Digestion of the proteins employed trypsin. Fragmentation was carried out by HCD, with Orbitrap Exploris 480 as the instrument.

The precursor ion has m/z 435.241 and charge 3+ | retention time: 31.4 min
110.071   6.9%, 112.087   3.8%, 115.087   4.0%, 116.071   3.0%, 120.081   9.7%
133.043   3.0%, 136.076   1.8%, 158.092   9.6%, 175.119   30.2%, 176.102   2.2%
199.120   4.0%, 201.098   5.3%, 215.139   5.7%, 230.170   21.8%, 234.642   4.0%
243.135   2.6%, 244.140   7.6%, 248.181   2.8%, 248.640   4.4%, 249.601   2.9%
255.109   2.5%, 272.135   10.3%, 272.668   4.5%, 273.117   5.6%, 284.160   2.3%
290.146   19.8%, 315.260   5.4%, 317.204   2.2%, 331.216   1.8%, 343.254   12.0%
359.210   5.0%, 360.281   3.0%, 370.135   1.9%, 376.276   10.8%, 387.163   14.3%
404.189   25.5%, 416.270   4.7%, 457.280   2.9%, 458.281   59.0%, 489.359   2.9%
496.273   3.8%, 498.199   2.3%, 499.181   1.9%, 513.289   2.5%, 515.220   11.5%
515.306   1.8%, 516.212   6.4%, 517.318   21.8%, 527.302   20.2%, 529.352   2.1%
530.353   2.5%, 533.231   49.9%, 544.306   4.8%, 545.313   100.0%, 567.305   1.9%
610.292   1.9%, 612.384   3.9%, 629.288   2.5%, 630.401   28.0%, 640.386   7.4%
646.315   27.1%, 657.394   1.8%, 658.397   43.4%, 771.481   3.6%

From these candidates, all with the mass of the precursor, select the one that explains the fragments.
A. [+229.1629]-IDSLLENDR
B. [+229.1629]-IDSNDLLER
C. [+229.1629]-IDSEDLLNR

[+229.1629]-IDSLLENDR (A). Series b and y, matched ions: 10 for A, 4 for B and 4 for C.

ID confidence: 99%
Peak identities: 545.313 b3; 458.281 b2; 533.231 y4; 658.397 b4; 175.119 y1; 630.401 a4; 646.315 y5; 404.189 y3; 517.318 a3; 230.170 whole tag; 527.302 b3-H2O; 290.146 y2; 387.163 y3-NH3; 343.254 b1; 515.220 y4-H2O; 272.135 y2-H2O; 158.092 y1-NH3; 640.386 b4-H2O; 215.139 int LE-CO; 273.117 y2-NH3; 315.260 a1; 112.087 imm R-NH3; 771.481 b5; 243.135 int LE; 629.288 y5-NH3